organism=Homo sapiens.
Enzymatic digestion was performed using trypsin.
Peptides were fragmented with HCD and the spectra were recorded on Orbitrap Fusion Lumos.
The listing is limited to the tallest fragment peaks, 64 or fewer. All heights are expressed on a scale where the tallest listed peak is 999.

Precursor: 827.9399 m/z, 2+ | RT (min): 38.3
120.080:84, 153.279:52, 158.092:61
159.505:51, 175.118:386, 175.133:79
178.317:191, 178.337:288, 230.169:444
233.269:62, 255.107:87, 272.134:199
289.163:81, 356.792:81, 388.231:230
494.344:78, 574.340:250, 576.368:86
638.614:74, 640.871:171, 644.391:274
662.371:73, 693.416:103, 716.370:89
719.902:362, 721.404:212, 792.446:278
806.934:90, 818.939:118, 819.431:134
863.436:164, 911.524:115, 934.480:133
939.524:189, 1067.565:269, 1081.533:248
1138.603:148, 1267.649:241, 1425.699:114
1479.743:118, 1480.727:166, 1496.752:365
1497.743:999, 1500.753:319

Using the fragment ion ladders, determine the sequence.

The precursor ion at m/z 827.9399 carries charge 2+, so its neutral mass is 1653.865 Da.

y-ion ladder, read starting at the C-terminus, from H2O plus a proton (19.018):
y1 175.118: +156.100 = R
y2 289.163: +114.045 = N
y3 388.231: +99.068 = V
y? 716.370: +328.139 = a gap (residues unknown)
y? 863.436: +147.066 = F
y? 934.480: +71.044 = A
y? 1081.533: +147.053 = F
Last y ion to MH+: 573.34 = a gap (residues unknown)

b series read N-terminus first; origin at a proton (1.007):
b? 574.340: +573.333 = a gap (residues unknown)
b? 721.404: +147.064 = F
b? 792.446: +71.042 = A
b? 939.524: +147.078 = F
b? 1067.565: +128.041 = Q
b? 1138.603: +71.038 = A
b? 1267.649: +129.046 = E
Beyond the last b ion, up to the whole peptide (MH+, less water): 369.21 = a gap (residues unknown)

These singly charged ions give only part of the sequence: (573.333 Da)FAFQAEVNR.

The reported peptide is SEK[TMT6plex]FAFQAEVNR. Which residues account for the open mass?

SEK[TMT6plex] accounts for the 573.333 gap (calc. 573.333).
Whole peptide: calculated 1653.868 Da, measured 1653.865.

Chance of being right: 0.99
Ion assignments: F immonium at 120.08, y1-NH3 at 158.09, y1 at 175.12, cleaved tag at 230.17, y2-NH3 at 272.13, y2 at 289.16, y3 at 388.23, b3 at 574.34, int K[TMT6plex]FA at 576.37, a4 at 693.42, y6 at 716.37, y10²⁺ at 719.90, b4 at 721.40, b5 at 792.45, prec-H2O²⁺ at 818.94, prec-NH3²⁺ at 819.43, y7 at 863.44, a6 at 911.52, y8 at 934.48, b6 at 939.52, b7 at 1067.57, y9 at 1081.53, b8 at 1138.60, b9 at 1267.65